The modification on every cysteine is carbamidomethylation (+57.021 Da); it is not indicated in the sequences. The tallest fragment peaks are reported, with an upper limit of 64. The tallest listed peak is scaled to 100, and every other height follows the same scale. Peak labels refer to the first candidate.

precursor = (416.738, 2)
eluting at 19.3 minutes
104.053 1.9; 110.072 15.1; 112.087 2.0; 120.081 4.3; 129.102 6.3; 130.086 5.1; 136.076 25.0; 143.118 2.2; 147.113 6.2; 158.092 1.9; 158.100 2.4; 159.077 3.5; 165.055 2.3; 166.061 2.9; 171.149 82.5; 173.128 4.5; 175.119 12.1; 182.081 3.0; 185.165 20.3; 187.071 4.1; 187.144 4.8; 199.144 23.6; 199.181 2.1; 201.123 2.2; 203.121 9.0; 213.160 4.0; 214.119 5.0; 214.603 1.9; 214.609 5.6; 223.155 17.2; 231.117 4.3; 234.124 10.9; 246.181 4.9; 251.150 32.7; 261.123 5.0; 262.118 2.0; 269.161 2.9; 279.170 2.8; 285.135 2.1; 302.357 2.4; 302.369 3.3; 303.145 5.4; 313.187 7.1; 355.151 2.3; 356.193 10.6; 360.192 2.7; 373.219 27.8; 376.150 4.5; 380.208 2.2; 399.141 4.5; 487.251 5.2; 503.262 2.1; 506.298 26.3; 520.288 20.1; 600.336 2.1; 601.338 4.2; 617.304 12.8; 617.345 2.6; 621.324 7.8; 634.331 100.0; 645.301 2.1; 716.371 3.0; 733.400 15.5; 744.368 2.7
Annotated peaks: 112.087 = imm. R-NH3, 120.081 = imm. F, 158.092 = y1-NH3, 171.149 = a2, 175.119 = y1, 199.144 = b2, 214.119 = internal VN, 234.124 = internal NF-CO, 262.118 = internal NF, 313.187 = b3, 356.193 = y3-NH3, 373.219 = y3, 503.262 = y4-NH3, 520.288 = y4, 617.304 = y5-NH3, 634.331 = y5, 716.371 = y6-NH3, 733.400 = y6
Rank 1: VVNFPTR (0.99)
Modified residues: none
Calculated monoisotopic mass: 831.4603 Da
Explained intensity: 55%
Taxon: Legionella pneumophila
Measured neutral mass: 831.461 Da

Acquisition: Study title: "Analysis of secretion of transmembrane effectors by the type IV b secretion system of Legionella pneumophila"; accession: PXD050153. The sample comes from Legionella pneumophila. Proteolysis was carried out with trypsin. Spectra were acquired by HCD fragmentation; the instrument was Q Exactive.